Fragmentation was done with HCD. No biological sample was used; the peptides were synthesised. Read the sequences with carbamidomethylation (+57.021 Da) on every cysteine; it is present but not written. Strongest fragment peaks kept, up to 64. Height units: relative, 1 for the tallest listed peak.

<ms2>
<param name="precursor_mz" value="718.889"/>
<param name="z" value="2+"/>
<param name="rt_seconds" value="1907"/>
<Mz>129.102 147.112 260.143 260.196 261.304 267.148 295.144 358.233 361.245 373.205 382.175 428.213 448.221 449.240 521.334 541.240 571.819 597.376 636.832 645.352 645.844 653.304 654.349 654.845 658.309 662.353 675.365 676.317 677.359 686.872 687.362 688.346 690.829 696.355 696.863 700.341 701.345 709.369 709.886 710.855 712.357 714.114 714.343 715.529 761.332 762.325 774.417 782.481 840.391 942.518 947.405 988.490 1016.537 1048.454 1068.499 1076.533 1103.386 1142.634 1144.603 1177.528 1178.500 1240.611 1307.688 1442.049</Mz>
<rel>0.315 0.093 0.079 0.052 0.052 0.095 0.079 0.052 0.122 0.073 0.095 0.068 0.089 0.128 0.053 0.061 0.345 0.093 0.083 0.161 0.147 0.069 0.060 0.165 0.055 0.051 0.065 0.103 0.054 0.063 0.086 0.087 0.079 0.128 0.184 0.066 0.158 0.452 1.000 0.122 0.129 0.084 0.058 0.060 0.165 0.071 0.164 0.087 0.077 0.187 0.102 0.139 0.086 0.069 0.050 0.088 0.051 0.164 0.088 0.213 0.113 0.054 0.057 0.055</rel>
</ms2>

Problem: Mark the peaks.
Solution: {"parent-H2O++": 709.886, "y10++": 571.819, "y1-H2O": 129.102, "y8": 942.518, "y10": 1142.634, "y11++": 645.352, "b11++": 645.844, "y3": 361.245, "a2": 267.148, "b3": 382.175, "y1": 147.112, "y5": 597.376, "b9": 1076.533, "y7": 782.481, "b11-H2O++": 636.832, "b2": 295.144, "y2": 260.196}

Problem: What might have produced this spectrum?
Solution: FFSICGKHVTLK
Conf.: firm, 99%

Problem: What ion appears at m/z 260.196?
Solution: That's y2 at m/z 260.196, in other words the last 2 residues (LK), charge 1+.